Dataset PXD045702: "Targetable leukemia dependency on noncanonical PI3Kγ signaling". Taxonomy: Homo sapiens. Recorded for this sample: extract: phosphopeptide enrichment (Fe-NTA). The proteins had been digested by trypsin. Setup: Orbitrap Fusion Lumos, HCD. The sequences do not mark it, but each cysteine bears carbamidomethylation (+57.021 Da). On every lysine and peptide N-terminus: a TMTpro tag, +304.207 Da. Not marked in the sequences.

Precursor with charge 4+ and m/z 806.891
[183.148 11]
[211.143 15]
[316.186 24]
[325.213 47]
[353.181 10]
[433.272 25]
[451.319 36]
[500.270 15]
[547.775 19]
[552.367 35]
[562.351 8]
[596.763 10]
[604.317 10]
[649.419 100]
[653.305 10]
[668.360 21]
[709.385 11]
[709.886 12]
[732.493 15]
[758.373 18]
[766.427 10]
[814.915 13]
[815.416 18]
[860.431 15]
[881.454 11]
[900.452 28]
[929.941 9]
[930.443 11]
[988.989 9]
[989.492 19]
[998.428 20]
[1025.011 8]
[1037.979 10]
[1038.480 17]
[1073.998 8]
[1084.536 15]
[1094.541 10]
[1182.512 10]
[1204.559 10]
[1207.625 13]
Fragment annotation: 649.42 = y(3), 325.21 = y(3)^2, 451.32 = y(1), 552.37 = y(2), 547.78 = b(7)-H3PO4^2, 989.49 = b(15)-H3PO4^2+i, 758.37 = b(10)^2, 815.42 = b(11)^2+i, 1038.48 = b(15)^2+i, 211.14 = int IP, 860.43 = b(5)-H3PO4, 1207.63 = b(8)-H3PO4, 814.92 = b(11)^2, 709.89 = b(10)-H3PO4^2+i, 183.15 = int IP-CO, 930.44 = b(13)^2+i, 709.39 = b(10)-H3PO4^2, 596.76 = b(7)^2, 653.31 = b(8)^2, 1094.54 = b(7)-H3PO4, 1037.98 = b(15)^2, 604.32 = b(8)-H3PO4^2, 988.99 = b(15)-H3PO4^2, 929.94 = b(13)^2
Assignment: IEDS(ph)EPHIPLIDDTDAEDDAPTK (fairly confident)
Mods: phosphorylation on S4
Formula: C123[13C]14H217N28[15N]4O54P
Theoretical neutral mass: 3223.5307 Da
Bonds covered: 9 of 22
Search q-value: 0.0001
Protein: Plasma membrane calcium-transporting ATPase 1 (ATP2B1, P20020)
Location: 1152-1174
Taxon: Homo sapiens